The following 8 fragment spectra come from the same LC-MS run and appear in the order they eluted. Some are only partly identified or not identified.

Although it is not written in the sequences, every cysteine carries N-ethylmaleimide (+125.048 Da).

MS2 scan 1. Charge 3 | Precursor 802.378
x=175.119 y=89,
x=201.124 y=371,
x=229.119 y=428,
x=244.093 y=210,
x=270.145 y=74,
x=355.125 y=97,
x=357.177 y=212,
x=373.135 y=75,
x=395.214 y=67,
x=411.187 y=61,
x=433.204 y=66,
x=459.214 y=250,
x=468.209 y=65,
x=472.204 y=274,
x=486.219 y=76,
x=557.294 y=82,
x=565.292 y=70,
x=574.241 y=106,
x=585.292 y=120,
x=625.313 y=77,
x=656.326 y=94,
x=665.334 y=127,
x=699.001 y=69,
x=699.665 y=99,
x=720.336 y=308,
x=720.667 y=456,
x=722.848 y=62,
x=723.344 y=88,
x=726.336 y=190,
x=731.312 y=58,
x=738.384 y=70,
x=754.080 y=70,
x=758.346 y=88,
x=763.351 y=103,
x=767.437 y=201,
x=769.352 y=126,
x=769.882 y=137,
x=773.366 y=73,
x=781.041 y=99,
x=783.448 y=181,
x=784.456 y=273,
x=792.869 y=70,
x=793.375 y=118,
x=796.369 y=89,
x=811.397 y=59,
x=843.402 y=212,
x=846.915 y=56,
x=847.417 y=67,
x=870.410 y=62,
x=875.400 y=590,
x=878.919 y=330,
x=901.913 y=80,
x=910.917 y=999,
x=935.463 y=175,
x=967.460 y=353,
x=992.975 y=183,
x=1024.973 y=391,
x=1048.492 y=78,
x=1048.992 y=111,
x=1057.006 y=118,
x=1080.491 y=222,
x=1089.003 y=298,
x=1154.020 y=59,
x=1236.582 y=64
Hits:
1. VEQDLAM(ox)GTDAEGEKIKDHM(ox)R	99%
Explained peaks:
ion	m/z
y1	175.119
y3	459.214
y4	574.241
y9++	565.292
y11++	665.334
y12++	722.848
y13++	773.366
y15++	875.400
y16++	910.917
y17++	967.460
y18++	1024.973
y19++	1089.003
y19+++	726.336
y20+++	769.352
b2	229.119
b3	357.177
b4	472.204
b5	585.292
b6	656.326
y3-CH4SO	395.214
y14-H2O++	792.869
y14-NH3++	793.375
y15-CH4SO++	843.402
y16-CH4SO++	878.919
y16-H2O++	901.913
y17-CH4SO++	935.463
y18-CH4SO++	992.975
y19-CH4SO++	1057.006
y19-NH3++	1080.491
a2	201.124
a5	557.294
precursor-CH4SO+++	781.041
precursor-H2O+++	796.369
internal QD	244.093
internal EQD-H2O	355.125
internal EQD	373.135
internal EQDL	486.219
y12++ M+1	723.344

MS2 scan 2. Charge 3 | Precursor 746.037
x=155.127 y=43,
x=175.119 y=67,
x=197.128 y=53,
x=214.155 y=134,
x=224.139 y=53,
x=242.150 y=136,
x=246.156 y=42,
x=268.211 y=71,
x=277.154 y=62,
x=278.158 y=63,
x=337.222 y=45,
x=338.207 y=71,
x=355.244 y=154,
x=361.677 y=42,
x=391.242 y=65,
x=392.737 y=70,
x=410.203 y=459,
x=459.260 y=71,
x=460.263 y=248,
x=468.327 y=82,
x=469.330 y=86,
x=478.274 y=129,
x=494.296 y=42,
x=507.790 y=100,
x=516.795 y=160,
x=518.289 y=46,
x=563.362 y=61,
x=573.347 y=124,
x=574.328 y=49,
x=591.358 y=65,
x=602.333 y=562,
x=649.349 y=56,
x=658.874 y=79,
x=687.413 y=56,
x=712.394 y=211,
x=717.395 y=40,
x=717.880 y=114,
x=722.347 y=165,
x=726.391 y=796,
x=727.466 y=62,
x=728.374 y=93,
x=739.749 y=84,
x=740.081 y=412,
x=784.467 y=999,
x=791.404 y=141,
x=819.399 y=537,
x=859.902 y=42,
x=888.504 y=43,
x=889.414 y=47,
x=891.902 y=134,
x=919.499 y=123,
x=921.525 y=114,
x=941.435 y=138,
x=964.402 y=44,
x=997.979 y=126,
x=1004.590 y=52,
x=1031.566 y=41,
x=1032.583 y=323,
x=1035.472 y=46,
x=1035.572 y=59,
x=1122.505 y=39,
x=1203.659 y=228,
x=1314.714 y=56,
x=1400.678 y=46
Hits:
1. QLIVGVNKM(ox)DSSEPPYSEAR	90%
Explained peaks:
ion	m/z
y1	175.119
y2	246.156
y6	722.347
y6++	361.677
y7	819.399
y7++	410.203
y9	1035.472
y10	1122.505
y16++	891.902
y17++	941.435
y18++	997.979
b2	242.150
y16-CH4SO++	859.902
b2-H2O	224.139
b3-H2O	337.222
b3-NH3	338.207
b5-NH3	494.296
b13-NH3	1400.678
a2	214.155

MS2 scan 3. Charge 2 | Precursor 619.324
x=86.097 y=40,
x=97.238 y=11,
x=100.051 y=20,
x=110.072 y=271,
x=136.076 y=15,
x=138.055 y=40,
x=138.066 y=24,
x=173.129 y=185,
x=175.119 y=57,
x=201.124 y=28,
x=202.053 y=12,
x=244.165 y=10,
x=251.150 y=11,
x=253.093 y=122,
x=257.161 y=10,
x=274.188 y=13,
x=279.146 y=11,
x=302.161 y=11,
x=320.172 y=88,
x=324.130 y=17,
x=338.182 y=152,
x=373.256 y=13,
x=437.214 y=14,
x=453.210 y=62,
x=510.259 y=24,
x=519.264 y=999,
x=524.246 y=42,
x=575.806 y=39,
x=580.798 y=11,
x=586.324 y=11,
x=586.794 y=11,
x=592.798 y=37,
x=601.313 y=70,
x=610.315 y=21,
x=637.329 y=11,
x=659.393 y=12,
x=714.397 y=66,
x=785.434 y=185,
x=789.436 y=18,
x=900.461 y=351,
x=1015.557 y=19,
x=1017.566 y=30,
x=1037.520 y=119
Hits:
1. SIHDAICVVR	50%
2. SLHDALCVVR	50%
Mass alone cannot separate the I and L versions.
Explained peaks (best match):
ion	m/z
y1	175.119
y2	274.188
y3	373.256
y4	601.313
y5	714.397
y6	785.434
y7	900.461
y8	1037.520
y8++	519.264
y9++	575.806
b2	201.124
b3	338.182
b4	453.210
b5	524.246
b6	637.329
y2-NH3	257.161
y8-H2O++	510.259
b3-H2O	320.172
a2	173.129
precursor-H2O++	610.315
internal IH	251.150
internal HD	253.093
internal HDA	324.130
internal IHDA	437.214
immonium L/I	86.097
immonium H	110.072

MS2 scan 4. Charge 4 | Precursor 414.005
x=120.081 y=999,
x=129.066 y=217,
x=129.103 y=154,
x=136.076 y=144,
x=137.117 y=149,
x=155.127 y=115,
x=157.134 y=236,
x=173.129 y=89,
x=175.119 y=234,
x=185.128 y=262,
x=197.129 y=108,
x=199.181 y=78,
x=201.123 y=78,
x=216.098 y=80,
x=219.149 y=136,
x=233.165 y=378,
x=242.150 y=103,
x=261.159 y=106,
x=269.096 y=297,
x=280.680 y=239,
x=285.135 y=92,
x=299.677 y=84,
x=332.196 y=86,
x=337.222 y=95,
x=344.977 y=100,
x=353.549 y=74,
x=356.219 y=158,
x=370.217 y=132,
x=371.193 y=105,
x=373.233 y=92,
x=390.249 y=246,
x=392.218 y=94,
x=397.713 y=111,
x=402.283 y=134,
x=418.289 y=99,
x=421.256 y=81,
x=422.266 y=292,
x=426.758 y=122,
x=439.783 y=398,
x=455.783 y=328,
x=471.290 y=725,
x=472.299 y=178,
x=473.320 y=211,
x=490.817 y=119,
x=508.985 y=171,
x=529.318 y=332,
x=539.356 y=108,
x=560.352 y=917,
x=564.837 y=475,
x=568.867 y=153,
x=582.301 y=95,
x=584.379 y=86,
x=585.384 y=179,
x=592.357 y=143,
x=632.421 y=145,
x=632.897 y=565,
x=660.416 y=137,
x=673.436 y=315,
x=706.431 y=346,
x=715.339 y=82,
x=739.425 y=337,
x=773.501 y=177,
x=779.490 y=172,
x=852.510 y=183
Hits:
1. GALFQRPPLISAVKR	99%
Explained peaks:
ion	m/z
y1	175.119
y3	402.283
y4	473.320
y5	560.352
y5++	280.680
y6	673.436
y6++	337.222
y9++	490.817
y10++	568.867
y11++	632.897
y11+++	422.266
y12++	706.431
y12+++	471.290
y13+++	508.985
b2	129.066
b3	242.150
internal AL-CO	157.134
internal IS-CO	173.129
internal AL	185.128
internal IS	201.123
internal LF-CO	233.165
internal LF	261.159
internal ALF	332.196
immonium F	120.081

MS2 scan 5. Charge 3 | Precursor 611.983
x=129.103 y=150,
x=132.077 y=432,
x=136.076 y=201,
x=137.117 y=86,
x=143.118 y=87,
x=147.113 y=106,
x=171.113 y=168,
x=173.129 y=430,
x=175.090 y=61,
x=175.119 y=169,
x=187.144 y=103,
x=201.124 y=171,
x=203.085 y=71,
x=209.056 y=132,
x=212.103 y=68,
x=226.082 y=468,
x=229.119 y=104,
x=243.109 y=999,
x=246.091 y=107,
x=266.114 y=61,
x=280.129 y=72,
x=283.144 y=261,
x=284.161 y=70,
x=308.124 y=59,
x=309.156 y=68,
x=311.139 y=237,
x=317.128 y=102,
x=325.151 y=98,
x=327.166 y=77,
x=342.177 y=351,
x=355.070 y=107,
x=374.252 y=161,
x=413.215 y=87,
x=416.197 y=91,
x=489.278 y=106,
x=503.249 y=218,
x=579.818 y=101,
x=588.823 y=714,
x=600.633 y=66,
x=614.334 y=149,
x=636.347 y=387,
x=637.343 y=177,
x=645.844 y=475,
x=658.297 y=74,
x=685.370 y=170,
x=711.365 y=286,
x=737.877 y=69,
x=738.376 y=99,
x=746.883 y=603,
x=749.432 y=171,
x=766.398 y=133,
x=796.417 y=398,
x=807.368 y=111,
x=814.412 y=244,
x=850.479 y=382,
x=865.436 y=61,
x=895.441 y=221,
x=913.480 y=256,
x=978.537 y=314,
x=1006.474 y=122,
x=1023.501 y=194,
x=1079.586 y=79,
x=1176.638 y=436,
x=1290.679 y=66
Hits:
1. NQVAMNPTQTIFDAKR	99%
Explained peaks:
ion	m/z
y1	175.119
y3	374.252
y4	489.278
y5	636.347
y6	749.432
y7	850.479
y8	978.537
y9	1079.586
y10	1176.638
y10++	588.823
y11	1290.679
y11++	645.844
y12++	711.365
y13++	746.883
y14++	796.417
b2	243.109
b3	342.177
b4	413.215
b6	658.297
y10-H2O++	579.818
y13-H2O++	737.877
y13-NH3++	738.376
b2-NH3	226.082
b3-NH3	325.151
internal VA-CO	143.118
internal VA	171.113
internal AM-CO	175.090
internal AM	203.085
internal NP	212.103
internal MN	246.091
internal PTQ-H2O	309.156
internal AMN	317.128
internal PTQ	327.166
internal VAMN	416.197

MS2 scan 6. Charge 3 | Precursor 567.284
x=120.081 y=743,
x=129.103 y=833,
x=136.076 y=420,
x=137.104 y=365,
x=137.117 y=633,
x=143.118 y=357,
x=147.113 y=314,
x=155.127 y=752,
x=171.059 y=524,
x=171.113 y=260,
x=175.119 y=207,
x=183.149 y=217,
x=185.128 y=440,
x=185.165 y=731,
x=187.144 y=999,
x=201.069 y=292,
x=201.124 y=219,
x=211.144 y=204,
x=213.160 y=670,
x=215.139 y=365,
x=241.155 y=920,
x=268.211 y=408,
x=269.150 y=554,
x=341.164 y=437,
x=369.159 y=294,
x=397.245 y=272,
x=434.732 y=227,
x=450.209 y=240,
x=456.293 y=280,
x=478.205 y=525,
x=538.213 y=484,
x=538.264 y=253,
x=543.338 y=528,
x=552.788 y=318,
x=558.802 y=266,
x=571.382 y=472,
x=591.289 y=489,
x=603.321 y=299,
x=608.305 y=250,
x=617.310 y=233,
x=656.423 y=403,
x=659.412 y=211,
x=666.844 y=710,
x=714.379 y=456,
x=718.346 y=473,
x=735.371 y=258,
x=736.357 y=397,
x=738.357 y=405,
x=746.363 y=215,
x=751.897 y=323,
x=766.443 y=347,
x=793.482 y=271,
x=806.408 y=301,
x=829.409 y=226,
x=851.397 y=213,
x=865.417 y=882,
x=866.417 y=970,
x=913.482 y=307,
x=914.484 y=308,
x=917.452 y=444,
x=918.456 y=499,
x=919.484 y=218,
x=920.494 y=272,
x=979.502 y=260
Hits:
1. HDSVVAGGGAIEMELSK	90%
Explained peaks:
ion	m/z
y1	147.113
y6	736.357
b5	538.264
b10	851.397
y1-H2O	129.103
y6-H2O	718.346
b6-H2O	591.289

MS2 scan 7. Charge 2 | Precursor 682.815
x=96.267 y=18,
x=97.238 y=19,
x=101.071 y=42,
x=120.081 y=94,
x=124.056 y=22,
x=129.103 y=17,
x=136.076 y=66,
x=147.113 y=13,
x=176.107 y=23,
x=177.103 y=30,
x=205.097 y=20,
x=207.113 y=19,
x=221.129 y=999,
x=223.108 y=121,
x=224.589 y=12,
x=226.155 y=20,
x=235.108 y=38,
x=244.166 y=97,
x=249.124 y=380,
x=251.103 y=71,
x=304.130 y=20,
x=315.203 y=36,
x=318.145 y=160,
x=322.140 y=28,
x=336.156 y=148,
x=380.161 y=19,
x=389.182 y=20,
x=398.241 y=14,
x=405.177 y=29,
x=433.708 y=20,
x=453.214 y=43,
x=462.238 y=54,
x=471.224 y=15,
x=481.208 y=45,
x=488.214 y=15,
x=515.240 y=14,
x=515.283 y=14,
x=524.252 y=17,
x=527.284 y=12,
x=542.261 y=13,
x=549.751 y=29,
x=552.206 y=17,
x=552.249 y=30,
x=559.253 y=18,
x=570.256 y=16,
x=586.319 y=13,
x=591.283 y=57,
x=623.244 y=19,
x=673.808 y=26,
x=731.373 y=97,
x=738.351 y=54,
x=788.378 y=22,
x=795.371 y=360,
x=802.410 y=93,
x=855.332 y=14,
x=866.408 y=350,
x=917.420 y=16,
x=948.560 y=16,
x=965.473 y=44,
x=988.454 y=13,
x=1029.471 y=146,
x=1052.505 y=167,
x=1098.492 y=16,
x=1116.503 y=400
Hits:
1. TFSYAGFEM(ox)APK	99%
Explained peaks:
ion	m/z
y1	147.113
y2	244.166
y3	315.203
y4	462.238
y5	591.283
y6	738.351
y7	795.371
y8	866.408
y8++	433.708
y9	1029.471
y9++	515.240
y10	1116.503
b2	249.124
b3	336.156
b5	570.256
y1-H2O	129.103
y2-H2O	226.155
y4-CH4SO	398.241
y5-CH4SO	527.284
y7-CH4SO	731.373
y7-H2O++	389.182
y8-CH4SO	802.410
y9-CH4SO	965.473
y10-CH4SO	1052.505
y10-H2O	1098.492
y10-H2O++	549.751
b3-H2O	318.145
b4-H2O	481.208
b5-H2O	552.249
a2	221.129
a5	542.261
precursor-H2O++	673.808
internal GF-CO	177.103
internal GF	205.097
internal FS-CO	207.113
internal SY-CO	223.108
internal FS	235.108
internal SY	251.103
internal SYA-H2O	304.130
internal SYA	322.140
internal AGFE	405.177
immonium F	120.081
immonium Y	136.076

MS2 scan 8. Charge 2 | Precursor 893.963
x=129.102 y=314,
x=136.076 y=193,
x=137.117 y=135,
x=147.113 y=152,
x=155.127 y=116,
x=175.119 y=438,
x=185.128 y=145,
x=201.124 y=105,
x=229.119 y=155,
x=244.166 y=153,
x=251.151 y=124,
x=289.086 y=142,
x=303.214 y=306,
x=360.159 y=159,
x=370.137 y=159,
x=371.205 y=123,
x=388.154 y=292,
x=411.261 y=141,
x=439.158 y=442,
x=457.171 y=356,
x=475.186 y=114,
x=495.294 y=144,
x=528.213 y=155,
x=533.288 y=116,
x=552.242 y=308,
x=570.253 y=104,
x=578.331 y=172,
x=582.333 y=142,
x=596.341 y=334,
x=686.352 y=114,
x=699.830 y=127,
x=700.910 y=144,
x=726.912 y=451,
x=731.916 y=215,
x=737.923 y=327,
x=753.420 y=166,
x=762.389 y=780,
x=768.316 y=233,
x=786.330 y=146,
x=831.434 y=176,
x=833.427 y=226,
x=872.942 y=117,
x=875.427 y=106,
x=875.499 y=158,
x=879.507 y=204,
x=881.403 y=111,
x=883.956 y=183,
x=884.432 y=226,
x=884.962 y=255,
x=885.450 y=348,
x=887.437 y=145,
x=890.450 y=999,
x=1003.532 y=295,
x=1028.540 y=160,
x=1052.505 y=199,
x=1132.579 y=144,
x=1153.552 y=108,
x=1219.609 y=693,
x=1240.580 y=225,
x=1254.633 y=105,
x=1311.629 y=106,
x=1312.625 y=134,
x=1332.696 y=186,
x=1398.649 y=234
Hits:
1. VRDVSEITGAPEMLGGR	90%
Explained peaks:
ion	m/z
y1	175.119
y5	533.288
y9	887.437
b3	371.205
b6	686.352
b10	1028.540
b12	1254.633
precursor-H2O++	884.962
precursor-NH3++	885.450

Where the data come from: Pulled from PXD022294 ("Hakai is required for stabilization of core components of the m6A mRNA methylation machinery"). organism=Drosophila melanogaster. Recorded for this sample: strain: S2R+; material: cells; silac mix: Hakai knockdown (heavy) vs lacZ control knockdown (light), forward. Proteolytic enzyme: trypsin. Fragment spectra were generated by HCD and measured on Q Exactive Plus.